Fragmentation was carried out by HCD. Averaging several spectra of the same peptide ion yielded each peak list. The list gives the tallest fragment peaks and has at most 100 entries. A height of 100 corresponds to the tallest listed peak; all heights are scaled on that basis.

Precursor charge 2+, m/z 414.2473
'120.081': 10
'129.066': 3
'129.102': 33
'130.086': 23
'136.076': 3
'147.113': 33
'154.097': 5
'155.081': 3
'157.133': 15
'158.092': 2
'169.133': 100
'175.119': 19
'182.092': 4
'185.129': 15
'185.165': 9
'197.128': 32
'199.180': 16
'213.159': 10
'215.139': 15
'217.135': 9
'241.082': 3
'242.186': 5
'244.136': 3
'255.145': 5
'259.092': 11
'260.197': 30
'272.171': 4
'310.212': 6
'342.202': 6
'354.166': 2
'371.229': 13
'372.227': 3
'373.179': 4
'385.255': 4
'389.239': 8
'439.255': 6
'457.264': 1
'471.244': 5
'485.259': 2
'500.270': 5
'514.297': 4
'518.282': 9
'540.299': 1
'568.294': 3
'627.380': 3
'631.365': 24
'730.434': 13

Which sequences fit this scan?
PVLEELK
Match confidence: 0.99

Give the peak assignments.
129.102 y1-H2O, 130.086 y1-NH3, 147.113 y1, 169.133 a2, 185.165 internal-VL-CO, 197.128 b2, 213.159 internal-VL, 241.082 internal-EE-H2O, 242.186 y2-H2O, 259.092 internal-EE, 260.197 y2, 310.212 b3, 342.202 internal-VLE, 371.229 y3-H2O, 372.227 y3-H2O M+1, 389.239 y3, 439.255 b4, 471.244 internal-VLEE, 485.259 internal-LEEL, 500.270 y4-H2O, 518.282 y4, 540.299 a5, 568.294 b5, 631.365 y5, 730.434 y6

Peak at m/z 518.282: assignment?
m/z 518.282 is labelled y4, which refers to the last 4 residues (EELK), charge 1+.

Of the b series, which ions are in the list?
b2, b3, b4 and b5.

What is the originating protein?
D-lactate dehydrogenase (ldhA, P52643), residues 59 to 65.

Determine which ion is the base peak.
You are looking at a2 at m/z 169.133, which corresponds to the first 2 residues (PV), charge 1+, minus CO.